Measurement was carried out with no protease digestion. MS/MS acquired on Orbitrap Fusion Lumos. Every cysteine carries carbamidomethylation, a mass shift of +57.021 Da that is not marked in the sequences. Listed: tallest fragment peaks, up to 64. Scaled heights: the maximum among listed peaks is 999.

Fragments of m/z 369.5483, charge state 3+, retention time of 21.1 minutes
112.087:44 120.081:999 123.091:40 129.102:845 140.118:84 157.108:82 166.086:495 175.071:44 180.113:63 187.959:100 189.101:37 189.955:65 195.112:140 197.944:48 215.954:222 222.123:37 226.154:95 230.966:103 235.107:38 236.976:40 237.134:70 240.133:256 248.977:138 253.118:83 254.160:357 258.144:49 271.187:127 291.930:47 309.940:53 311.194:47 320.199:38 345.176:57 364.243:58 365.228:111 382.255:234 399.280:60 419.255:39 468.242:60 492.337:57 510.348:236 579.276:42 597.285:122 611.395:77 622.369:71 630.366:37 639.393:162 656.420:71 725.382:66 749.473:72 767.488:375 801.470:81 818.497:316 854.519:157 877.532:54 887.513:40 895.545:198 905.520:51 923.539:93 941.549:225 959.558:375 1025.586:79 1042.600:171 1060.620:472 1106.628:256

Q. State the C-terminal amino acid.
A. Residue: phenylalanine (F).

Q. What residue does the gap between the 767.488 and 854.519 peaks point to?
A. The spacing of 87.031 matches serine (S), whose residue mass is 87.032.

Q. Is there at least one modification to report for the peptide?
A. None to report.

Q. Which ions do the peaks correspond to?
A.
- Imm-R-NH3, 112.087
- Imm-F, 120.081
- y1, 166.086
- int. SS, 175.071
- int. PK, 226.154
- y2-H2O, 235.107
- b2-NH3, 237.134
- int. KE-H2O, 240.133
- y2, 253.118
- b2, 254.160
- int. KE, 258.144
- b5-H2O 2+, 311.194
- b5 2+, 320.199
- int. EKS, 345.176
- b3-H2O, 364.243
- b3-NH3, 365.228
- b3, 382.255
- y4, 468.242
- b4-H2O, 492.337
- b4, 510.348
- y5-H2O, 579.276
- y5, 597.285
- a5, 611.395
- b5-NH3, 622.369
- b5, 639.393
- y6, 725.382
- b6-H2O, 749.473
- b6, 767.488
- b7, 854.519
- b8-H2O, 923.539
- b8, 941.549
- prec, 1106.628

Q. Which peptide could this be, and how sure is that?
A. RPKKEKSSF, probability 99%